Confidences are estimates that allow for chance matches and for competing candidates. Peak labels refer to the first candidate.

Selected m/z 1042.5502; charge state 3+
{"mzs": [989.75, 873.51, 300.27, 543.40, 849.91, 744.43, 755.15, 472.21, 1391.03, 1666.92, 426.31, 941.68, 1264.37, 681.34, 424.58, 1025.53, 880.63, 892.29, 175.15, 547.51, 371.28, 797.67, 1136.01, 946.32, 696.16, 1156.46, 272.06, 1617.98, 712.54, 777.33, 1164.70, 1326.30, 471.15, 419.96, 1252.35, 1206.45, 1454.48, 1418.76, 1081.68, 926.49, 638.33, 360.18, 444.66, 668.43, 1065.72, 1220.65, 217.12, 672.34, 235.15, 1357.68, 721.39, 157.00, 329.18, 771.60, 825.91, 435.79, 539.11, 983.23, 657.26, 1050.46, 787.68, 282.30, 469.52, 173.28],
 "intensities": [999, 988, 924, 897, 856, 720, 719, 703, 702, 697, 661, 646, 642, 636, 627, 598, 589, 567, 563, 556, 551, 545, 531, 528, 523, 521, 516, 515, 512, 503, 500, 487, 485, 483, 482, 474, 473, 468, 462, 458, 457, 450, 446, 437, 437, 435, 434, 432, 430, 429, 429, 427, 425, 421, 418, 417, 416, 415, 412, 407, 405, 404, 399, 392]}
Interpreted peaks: -
Best candidate: unknown

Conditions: The proteins underwent trypsin digestion. MS/MS fragmentation: HCD. Fragment tolerance: 0.5 m/z.